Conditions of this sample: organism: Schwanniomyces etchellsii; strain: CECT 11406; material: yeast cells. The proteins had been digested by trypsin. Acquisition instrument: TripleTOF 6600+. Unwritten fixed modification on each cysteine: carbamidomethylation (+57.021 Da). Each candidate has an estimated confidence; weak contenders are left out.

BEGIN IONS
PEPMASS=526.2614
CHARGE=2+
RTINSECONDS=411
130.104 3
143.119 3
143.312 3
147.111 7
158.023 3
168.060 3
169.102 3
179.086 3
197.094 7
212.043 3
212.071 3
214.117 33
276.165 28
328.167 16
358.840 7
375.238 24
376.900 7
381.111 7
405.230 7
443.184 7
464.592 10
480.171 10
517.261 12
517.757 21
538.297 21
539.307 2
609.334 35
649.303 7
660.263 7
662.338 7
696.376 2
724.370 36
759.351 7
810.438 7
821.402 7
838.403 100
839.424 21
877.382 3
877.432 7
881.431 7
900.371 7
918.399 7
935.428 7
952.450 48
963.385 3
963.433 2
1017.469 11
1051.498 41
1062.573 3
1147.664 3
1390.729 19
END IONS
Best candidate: VNNDAYVTR (prob. 0.99)
Precursor mass error: -1.1 ppm | Matched intensity: 61% | Bond coverage: 7 of 8 | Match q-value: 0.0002 | Precursor neutral mass: 1050.508 Da | Residues whose order the peaks leave open: T8-R9
Fragment annotation: 197.094: b2-NH3 | 214.117: b2 | 276.165: y2 | 328.167: b3 | 375.238: y3 | 443.184: b4 | 517.261: prec-H2O²⁺ | 517.757: prec-NH3²⁺ | 538.297: y4 | 609.334: y5 | 660.263: b6-NH3 | 724.370: y6 | 838.403: y7 | 935.428: y8-NH3 | 952.450: y8